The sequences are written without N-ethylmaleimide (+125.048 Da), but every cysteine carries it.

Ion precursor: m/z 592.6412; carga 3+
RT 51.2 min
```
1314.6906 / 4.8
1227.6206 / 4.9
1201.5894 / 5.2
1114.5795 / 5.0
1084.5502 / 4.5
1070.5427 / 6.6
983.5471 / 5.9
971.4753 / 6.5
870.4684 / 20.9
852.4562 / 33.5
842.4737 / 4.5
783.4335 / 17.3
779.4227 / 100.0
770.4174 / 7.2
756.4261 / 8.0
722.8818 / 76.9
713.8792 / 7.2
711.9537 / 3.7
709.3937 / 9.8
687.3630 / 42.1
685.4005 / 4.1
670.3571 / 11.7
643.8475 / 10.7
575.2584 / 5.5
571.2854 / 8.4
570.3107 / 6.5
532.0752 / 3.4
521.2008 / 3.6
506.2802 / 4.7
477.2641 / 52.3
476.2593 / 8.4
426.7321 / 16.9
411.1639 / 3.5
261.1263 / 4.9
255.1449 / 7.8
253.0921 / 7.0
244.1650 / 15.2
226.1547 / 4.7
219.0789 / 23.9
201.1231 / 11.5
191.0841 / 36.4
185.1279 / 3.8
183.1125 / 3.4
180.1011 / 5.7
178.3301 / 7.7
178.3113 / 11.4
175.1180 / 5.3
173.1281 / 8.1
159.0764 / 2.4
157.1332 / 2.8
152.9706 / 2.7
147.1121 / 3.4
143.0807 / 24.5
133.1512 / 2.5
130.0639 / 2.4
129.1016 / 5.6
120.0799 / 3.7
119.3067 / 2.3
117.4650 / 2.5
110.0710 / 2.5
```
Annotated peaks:
* 147.1121 = y1
* 244.1650 = y2
* 506.2802 = y9++
* 570.3107 = y10++
* 643.8475 = y11++
* 687.3630 = y12++
* 722.8818 = y13++
* 779.4227 = y14++
* 219.0789 = b2
* 129.1016 = y1-H2O
* 226.1547 = y2-H2O
* 713.8792 = y13-H2O++
* 770.4174 = y14-H2O++
* 191.0841 = a2
* 157.1332 = int LA-CO
* 159.0764 = int AS
* 173.1281 = int LS-CO
* 183.1125 = int LS-H2O
* 185.1279 = int LA
* 201.1231 = int LS
* 120.0799 = imm(F)
Likeliest peptide: SMLASFQGRPQELSPK
Certainty: secure
Molecular formula: C77H126N22O24S; Theoretical neutral mass: 1774.9036 Da; Mass error: -1.0 ppm; Explained intensity: 52%; Bonds covered: 8 of 15; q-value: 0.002; Measured neutral mass: 1774.902 Da

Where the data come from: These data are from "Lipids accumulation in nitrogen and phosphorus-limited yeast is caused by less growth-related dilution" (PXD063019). The study's record names Yarrowia lipolytica and Rhodotorula toruloides. Conditions of this sample: strain: IFO0880; material: cells; method: label-free data-dependent acquisition, Orbitrap Fusion Lumos. The protein sample was treated with trypsin for digestion. Ion dissociation was performed by HCD.